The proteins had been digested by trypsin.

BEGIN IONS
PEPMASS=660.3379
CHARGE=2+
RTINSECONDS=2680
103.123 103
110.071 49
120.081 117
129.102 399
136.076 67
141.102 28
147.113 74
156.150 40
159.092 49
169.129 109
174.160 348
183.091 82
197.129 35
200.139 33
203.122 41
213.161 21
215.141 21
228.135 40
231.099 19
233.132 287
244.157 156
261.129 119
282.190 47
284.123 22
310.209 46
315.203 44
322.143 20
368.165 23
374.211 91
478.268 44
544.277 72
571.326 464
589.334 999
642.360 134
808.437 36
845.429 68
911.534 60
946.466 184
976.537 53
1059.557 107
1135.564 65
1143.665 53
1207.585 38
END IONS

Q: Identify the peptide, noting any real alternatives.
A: M[Oxidation]LITGYFYAPK 99%

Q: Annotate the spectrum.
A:
120.081: F immonium
129.102: y1-H2O
136.076: Y immonium
147.113: y1
197.129: b2-CH4SO
233.132: a2
261.129: b2
315.203: y3
322.143: int TGY
368.165: int GYF
374.211: b3
478.268: y4
845.429: y7
946.466: y8
1059.557: y9